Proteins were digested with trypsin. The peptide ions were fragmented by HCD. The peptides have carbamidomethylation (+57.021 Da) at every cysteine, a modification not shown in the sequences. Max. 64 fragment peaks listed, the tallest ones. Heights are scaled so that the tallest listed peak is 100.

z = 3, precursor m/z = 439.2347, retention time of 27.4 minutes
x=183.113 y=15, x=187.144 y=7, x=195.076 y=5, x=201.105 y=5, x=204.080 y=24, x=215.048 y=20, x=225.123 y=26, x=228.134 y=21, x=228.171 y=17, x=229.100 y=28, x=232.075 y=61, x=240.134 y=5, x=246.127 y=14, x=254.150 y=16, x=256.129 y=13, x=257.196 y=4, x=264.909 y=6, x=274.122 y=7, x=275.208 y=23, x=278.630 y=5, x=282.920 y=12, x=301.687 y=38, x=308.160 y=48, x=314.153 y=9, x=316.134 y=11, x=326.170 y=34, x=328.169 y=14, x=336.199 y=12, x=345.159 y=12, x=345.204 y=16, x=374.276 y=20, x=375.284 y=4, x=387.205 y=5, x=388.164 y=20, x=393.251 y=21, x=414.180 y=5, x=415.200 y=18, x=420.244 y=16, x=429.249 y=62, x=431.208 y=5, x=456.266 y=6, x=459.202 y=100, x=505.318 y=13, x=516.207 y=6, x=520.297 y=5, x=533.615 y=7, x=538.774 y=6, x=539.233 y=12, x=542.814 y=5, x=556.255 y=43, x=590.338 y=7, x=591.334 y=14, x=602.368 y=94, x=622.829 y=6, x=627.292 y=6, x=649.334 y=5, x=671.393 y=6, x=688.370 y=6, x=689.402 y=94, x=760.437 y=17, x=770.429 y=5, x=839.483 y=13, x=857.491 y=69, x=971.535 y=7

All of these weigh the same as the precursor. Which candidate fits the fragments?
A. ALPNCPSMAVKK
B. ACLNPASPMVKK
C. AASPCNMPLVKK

Candidate B, ACLNPASPMVKK. Compare the matched b and y ions: 5 for A, 18 for B and 3 for C.

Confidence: secure
Fragment assignments: 201.105 (int. PM-CO), 204.080 (a2), 228.134 (int. LN), 228.171 (int. VK), 229.100 (int. PM), 232.075 (b2), 246.127 (int. CL-CO), 256.129 (int. PAS), 257.196 (y2-H2O), 274.122 (int. CL), 275.208 (y2), 301.687 (y5(2+)), 316.134 (int. SPM), 328.169 (int. PMV), 336.199 (y6-H2O(2+)), 345.159 (b3), 345.204 (y6(2+)), 374.276 (y3), 388.164 (int. CLN), 415.200 (int. SPMV), 420.244 (y8-H2O(2+)), 429.249 (y8(2+)), 431.208 (a4), 456.266 (int. PMVK), 459.202 (b4), 505.318 (y4), 539.233 (b5-NH3), 542.814 (y10(2+)), 556.255 (b5), 602.368 (y5), 622.829 (y11(2+)), 627.292 (b6), 671.393 (y6-H2O), 689.402 (y6), 760.437 (y7), 839.483 (y8-H2O), 857.491 (y8), 971.535 (y9)